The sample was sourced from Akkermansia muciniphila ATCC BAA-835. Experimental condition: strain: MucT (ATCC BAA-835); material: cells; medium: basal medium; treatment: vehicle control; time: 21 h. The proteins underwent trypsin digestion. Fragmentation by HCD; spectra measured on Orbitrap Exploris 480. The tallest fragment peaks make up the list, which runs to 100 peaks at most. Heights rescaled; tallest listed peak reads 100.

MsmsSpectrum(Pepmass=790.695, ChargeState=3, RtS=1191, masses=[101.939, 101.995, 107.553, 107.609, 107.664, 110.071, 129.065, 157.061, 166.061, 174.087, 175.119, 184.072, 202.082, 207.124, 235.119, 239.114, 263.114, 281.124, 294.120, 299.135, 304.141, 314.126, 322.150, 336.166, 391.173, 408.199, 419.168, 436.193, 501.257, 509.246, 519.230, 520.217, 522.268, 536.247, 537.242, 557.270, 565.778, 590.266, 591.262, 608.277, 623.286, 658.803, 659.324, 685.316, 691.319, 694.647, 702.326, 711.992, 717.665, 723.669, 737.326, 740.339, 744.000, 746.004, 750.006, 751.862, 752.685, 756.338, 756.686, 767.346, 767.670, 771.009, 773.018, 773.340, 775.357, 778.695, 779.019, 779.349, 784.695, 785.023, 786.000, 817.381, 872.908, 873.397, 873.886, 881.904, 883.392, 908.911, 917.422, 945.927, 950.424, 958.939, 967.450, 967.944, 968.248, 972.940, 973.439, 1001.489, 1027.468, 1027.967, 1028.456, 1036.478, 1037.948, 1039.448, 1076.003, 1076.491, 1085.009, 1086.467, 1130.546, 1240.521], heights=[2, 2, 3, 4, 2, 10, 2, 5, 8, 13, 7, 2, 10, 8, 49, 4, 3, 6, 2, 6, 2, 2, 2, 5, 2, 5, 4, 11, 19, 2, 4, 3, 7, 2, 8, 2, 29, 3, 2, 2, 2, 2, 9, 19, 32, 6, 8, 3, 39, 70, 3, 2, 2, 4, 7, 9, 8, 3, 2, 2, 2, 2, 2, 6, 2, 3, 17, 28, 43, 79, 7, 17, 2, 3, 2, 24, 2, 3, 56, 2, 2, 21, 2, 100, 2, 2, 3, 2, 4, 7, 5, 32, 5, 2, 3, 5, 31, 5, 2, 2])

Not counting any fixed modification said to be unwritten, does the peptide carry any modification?
No modifications to list.

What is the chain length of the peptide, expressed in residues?
Peptide length = 20 residues.

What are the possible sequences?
{"NSPHTAEMVSADEWRHPYSR": "99%"}

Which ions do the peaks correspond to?
967.94 [y16^2+]; 785.02 [precursor-NH3^3+]; 723.67 [y18^3+]; 917.42 [y15^2+]; 235.12 [internal-PH]; 784.70 [precursor-H2O^3+]; 691.32 [y17^3+]; 1036.48 [y17^2+]; 1085.01 [y18^2+]; 565.78 [y8^2+]; 881.90 [y14^2+]; 958.94 [y16-H2O^2+]; 501.26 [y7^2+]; 817.38 [y13^2+]; 174.09 [a2]; 436.19 [b4]; 110.07 [imm. H]; 202.08 [b2]; 751.86 [y12^2+]; 659.32 [y5]; 207.12 [internal-PH-CO]; 702.33 [y11^2+]; 752.69 [y19^3+]; 537.24 [b5]; 175.12 [y1]; 522.27 [y4]; 1027.97 [y17-NH3^2+]; 299.14 [b3]; 281.12 [b3-H2O]; 1076.49 [y18-NH3^2+]; 336.17 [internal-PHT]; 408.20 [a4]; 239.11 [internal-HT]; 519.23 [b5-H2O]; 419.17 [b4-NH3]; 1027.47 [y17-H2O^2+]; 873.40 [y14-NH3^2+]; 973.44 [b17^2+]; 590.27 [b6-H2O]; 908.91 [y15-NH3^2+]; 1076.00 [y18-H2O^2+]; 737.33 [b7]; 520.22 [b5-NH3]; 509.25 [a5]; 1130.55 [y8]; 536.25 [internal-PHTAE]; 304.14 [internal-SPH-H2O]; 608.28 [b6]; 557.27 [y8-NH3^2+]; 1240.52 [b12]; 658.80 [y10^2+]; 184.07 [b2-H2O]; 623.29 [y9^2+]; 322.15 [internal-SPH]